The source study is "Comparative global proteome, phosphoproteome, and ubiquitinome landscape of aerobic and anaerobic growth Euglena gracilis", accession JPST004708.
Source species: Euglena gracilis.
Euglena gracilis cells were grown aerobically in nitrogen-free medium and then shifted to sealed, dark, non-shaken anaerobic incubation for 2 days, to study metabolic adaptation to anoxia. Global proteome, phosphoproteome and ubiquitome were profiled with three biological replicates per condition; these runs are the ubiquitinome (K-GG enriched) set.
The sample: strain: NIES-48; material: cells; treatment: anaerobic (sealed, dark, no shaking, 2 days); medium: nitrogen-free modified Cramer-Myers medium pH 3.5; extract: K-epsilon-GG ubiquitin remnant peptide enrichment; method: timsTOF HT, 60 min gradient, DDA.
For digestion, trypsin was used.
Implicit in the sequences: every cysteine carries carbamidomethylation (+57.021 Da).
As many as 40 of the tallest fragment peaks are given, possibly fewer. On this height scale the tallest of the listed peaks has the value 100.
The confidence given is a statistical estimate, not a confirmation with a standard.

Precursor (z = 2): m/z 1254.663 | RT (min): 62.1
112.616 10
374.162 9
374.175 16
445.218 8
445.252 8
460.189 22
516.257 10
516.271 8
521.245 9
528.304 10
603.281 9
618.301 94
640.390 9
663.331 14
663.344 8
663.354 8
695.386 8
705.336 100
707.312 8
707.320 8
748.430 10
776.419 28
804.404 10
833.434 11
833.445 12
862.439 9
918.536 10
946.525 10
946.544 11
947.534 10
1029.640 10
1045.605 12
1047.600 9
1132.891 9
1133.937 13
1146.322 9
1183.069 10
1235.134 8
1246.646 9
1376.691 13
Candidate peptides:
1. LAM[+15.9949]IAFLGLVSQANTTGVSPFQNL (very likely)
Modified residues: oxidation on M3 | Calculated monoisotopic mass: 2507.3094 Da | Intensity explained: 59%
What each peak is: 521.245: y4, 618.301: y5, 705.336: y6, 804.404: y7, 1376.691: y13, 445.252: b4, 516.271: b5, 663.354: b6, 776.419: b7, 833.445: b8, 946.544: b9, 1045.605: b10, 748.430: a7, 918.536: a9, 374.162: int NTTG, 947.534: b9 isotope